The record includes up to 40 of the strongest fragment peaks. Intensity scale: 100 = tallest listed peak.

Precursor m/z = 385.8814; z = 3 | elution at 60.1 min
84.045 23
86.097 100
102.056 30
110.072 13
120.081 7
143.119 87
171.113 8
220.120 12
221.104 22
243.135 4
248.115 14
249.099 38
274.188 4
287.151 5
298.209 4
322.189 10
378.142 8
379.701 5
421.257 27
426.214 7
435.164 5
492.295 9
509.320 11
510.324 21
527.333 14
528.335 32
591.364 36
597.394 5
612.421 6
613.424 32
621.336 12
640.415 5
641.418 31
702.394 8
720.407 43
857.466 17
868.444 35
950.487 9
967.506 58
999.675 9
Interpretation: GLQHEGIFRV (0.99)
PTMs: none | Elemental formula: C52H82N16O14 | Calculated mass: 1154.6196 Da | Precursor mass error: +2.4 ppm | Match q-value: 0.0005 | Precursor neutral mass: 1154.622 Da | Order not shown by the fragments: G1-L2, G6-I7, R9-V10
Ions assigned:
* 86.097 = imm(L/I)
* 143.119 = a2
* 967.506 = y8-H2O
* 720.407 = y6
* 591.364 = y5
* 102.056 = imm(E)
* 421.257 = y3
* 84.045 = imm(E-H2O)
* 857.466 = y7
* 110.072 = imm(H)
* 171.113 = b2
* 702.394 = y6-H2O
* 120.081 = imm(F)
* 274.188 = y2

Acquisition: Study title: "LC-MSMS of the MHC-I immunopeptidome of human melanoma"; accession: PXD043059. Derived from Homo sapiens. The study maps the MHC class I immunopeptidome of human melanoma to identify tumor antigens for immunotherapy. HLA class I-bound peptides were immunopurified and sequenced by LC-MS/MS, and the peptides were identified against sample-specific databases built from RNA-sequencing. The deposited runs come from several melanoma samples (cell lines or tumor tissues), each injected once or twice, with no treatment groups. Sample conditions: extract: MHC class I immunoprecipitated peptides. There was no protease digestion in this experiment. Instrument | orbitrap.